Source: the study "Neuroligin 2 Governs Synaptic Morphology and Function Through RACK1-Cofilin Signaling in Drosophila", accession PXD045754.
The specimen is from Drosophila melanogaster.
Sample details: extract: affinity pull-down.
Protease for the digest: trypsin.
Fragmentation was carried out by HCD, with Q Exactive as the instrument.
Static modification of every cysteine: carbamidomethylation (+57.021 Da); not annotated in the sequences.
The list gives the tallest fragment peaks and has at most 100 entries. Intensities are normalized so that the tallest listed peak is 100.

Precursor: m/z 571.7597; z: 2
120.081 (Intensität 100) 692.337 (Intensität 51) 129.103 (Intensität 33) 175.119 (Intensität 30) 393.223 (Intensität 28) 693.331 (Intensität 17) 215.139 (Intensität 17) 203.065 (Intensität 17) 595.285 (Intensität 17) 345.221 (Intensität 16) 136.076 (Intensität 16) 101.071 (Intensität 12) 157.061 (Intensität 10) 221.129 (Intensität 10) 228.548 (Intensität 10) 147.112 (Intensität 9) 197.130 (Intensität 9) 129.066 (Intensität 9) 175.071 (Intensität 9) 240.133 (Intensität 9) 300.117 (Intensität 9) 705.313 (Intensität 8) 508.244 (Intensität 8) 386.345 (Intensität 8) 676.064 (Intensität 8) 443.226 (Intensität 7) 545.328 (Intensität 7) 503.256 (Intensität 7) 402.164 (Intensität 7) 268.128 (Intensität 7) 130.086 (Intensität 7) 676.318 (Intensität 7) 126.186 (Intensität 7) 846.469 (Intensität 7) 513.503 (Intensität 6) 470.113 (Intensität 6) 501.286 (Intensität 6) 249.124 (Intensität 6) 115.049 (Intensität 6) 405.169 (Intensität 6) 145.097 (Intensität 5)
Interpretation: SDFTPSDFAR
P(correct): 0.99
Alternatives: none in contention
Mods: none
Molecular formula: C50H71N13O18
Cleavages seen: 6 of 9
Precursor neutral mass: 1141.505 Da
Stretches of unproven order: S1-D2, F3-T4, F8-A9
Annotation: immonium F = 120.081; a(2) = 175.071; y(1) = 175.119; b(2) = 203.065; int(FT-CO) = 221.129; int(FT) = 249.124; int(PSD) = 300.117; y(3) = 393.223; y(4) = 508.244; y(5) = 595.285; y(6) = 692.337